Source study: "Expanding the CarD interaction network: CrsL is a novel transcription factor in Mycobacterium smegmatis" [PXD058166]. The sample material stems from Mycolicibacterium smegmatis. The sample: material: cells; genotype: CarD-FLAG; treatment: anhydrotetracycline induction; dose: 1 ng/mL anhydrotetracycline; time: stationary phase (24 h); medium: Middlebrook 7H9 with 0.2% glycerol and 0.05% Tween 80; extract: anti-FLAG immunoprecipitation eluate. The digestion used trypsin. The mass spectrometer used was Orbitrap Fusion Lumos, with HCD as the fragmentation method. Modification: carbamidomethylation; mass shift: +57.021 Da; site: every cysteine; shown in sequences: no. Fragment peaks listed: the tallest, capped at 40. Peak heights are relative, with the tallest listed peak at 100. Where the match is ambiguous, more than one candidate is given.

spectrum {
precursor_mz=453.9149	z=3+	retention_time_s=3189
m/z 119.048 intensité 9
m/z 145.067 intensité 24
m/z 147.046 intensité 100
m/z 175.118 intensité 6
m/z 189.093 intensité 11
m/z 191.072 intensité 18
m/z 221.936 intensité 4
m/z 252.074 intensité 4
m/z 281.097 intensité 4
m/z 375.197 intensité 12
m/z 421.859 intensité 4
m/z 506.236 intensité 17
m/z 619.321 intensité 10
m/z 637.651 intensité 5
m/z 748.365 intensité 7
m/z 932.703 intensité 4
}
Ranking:
1) VQSALLEIMAER [0.90]
Modifications: none
Chemical formula: C58H102N16O19S
Calculated monoisotopic mass: 1358.7228 Da
Mass error: +0.1 ppm
Intensity explained: 22%
Observed mass: 1358.723 Da
What each peak is:
175.118  y1
375.197  y3
506.236  y4
619.321  y5
748.365  y6